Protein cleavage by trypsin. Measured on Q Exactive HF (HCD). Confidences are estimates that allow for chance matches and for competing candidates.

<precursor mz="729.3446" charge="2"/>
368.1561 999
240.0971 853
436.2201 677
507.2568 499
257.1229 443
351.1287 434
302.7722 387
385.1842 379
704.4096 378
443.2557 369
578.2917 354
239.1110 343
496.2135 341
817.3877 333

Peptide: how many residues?
Its length is 13 residues.

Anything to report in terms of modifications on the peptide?
Modified: yes (cyclisation to pyroglutamate on the N-terminus and oxidation on M11).

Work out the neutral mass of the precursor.
1456.675 Da; that is (m/z − 1.00728) times 2.

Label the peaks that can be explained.
- 436.2201: y4
- 507.2568: y5
- 578.2917: y6
- 240.0971: b2
- 368.1561: b3
- 496.2135: b4
- 443.2557: y5-64
- 817.3877: y8-17
- 351.1287: b3-17
- 257.1229: internal-QQ
- 385.1842: internal-QQQ

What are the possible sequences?
(pyro)-QQQQQQQAAAM(ox)AK (0.99)

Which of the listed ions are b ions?
b2, b3 and b4.

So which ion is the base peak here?
The peak at m/z 368.1561 is b3: the first 3 residues (QQQ), charge 1+.